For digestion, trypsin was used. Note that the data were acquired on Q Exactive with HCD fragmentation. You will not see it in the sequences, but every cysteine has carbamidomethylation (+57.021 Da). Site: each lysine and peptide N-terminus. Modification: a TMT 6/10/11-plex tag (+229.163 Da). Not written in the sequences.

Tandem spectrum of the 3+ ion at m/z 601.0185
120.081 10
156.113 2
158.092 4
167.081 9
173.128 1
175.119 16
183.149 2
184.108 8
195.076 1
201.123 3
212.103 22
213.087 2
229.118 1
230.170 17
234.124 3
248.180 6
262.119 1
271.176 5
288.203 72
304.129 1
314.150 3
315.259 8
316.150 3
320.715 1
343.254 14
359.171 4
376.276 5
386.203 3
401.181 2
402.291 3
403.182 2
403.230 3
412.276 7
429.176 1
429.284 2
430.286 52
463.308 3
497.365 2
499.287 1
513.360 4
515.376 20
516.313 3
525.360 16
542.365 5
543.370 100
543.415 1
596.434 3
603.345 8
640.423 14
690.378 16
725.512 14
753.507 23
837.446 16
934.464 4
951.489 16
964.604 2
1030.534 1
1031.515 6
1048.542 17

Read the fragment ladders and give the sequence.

In neutral form, the 3+ precursor at m/z 601.0185 has a mass of 1800.034 Da.

y ladder (C-terminus first), start = water + proton (19.018):
y1 175.119: +156.101 = R
y2 288.203: +113.084 = L/I
y3 403.230: +115.027 = tentatively D
y4 516.313: +113.083 = L/I
y5 603.345: +87.032 = S
y6 690.378: +87.033 = S
y7 837.446: +147.068 = F
y8 951.489: +114.043 = N
y9 1048.542: +97.053 = P
End of the y ladder to MH+: 752.50 = an unassigned stretch

b-ion ladder, read starting at the N-terminus, from a single proton (1.007):
b1 343.254: +342.247 = L/I with the terminal +229.16
b2 430.286: +87.032 = S
b3 543.370: +113.084 = L/I
b4 640.423: +97.053 = P
b5 753.507: +113.084 = L/I
b7 964.604: +211.097 = a gap that may be N + P (this step gives no order)

Putting the steps together: LSLPLPNFSSL<115.027>LR. This is not a full sequence. L stands for leucine or isoleucine, which have the same mass.

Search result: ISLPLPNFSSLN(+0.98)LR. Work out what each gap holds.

- N(+0.98): calculated 115.027, observed 115.027
Its calculated mass is 1800.035 Da, and the precursor gives 1800.034.

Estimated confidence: 99%
Ions assigned:
120.08	F immonium
158.09	y1-NH3
173.13	internal-SL-CO
175.12	y1
184.11	internal-PN-CO
201.12	internal-SL
212.10	internal-PN
229.12	internal-LN(+0.98)
230.17	tag ion
234.12	internal-NF-CO
262.12	internal-NF
271.18	y2-NH3
288.20	y2
315.26	a1
316.15	internal-SLN(+0.98)
343.25	b1
359.17	internal-PNF
386.20	y3-NH3
402.29	a2
403.18	internal-SSLN(+0.98)
403.23	y3
412.28	b2-H2O
430.29	b2
499.29	y4-NH3
515.38	a3
516.31	y4
525.36	b3-H2O
543.37	b3
603.35	y5
640.42	b4
690.38	y6
725.51	a5
753.51	b5
837.45	y7
934.46	y8-NH3
951.49	y8
964.60	b7
1030.53	y9-H2O
1031.52	y9-NH3
1048.54	y9